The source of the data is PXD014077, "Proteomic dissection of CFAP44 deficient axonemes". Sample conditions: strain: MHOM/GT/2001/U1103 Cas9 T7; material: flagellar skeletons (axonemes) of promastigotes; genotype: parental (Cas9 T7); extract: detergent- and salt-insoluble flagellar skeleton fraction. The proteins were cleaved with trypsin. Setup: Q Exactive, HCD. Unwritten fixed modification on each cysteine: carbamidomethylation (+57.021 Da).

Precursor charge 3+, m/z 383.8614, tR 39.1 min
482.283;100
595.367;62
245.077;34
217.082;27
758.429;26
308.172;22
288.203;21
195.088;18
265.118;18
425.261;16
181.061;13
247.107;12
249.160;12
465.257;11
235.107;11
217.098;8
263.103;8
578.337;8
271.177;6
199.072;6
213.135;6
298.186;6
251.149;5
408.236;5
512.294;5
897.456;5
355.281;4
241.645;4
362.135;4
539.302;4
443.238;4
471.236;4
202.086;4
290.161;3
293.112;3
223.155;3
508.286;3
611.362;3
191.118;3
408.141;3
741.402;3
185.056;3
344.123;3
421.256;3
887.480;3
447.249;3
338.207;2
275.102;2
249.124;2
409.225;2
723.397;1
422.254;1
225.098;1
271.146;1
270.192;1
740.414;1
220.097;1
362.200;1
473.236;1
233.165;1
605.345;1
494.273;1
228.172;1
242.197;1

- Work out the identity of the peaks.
  195.088 = internal GH | 213.135 = y3 2+ | 217.082 = internal DE-CO | 223.155 = internal HL-CO | 235.107 = a2 | 241.645 = y4 2+ | 245.077 = internal DE | 251.149 = internal HL | 263.103 = b2 | 265.118 = internal EY-CO | 270.192 = y2-H2O | 271.177 = y2-NH3 | 275.102 = internal EY-H2O | 288.203 = y2 | 293.112 = internal EY | 298.186 = y5 2+ | 308.172 = internal LGH | 408.141 = internal DEY | 408.236 = y3-NH3 | 421.256 = internal LGHL | 425.261 = y3 | 465.257 = y4-NH3 | 471.236 = internal YLGH | 482.283 = y4 | 578.337 = y5-NH3 | 595.367 = y5 | 741.402 = y6-NH3 | 758.429 = y6 | 887.480 = y7

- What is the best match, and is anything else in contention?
  - FDEYLGHLR [99%]